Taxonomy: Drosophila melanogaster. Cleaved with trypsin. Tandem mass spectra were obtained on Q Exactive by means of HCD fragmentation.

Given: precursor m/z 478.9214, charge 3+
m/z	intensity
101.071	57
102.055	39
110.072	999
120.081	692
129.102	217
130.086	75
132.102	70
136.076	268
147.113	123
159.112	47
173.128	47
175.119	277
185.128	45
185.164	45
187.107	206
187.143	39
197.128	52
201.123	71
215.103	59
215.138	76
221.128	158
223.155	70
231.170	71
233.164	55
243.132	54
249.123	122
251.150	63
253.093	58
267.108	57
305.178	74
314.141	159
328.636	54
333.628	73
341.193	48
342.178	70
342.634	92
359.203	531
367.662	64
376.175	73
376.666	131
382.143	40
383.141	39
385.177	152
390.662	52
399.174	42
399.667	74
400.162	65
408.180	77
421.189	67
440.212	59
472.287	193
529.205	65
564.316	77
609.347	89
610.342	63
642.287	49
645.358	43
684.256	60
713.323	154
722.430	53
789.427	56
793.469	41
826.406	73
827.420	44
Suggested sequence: FDHEIAIHIPSR
Match confidence: 99%
Molecular formula: C65H99N19O18 | Matched intensity: 54% | Cleavages seen: 8 of 11 | Residues the ladder does not order: F1-H3, P10-S11
Ions assigned:
102.055  imm E
110.072  imm H
120.081  imm F
175.119  y1
185.128  int IA
215.138  int EI-CO
223.155  int IH-CO
243.132  int EI
251.150  int IH
253.093  int DH
267.108  int HE
305.178  y5(2+)
341.193  y3-H2O
342.178  y3-NH3
359.203  y3
400.162  b3
472.287  y4
529.205  b4
609.347  y5
642.287  b5
713.323  b6
722.430  y6
793.469  y7
826.406  b7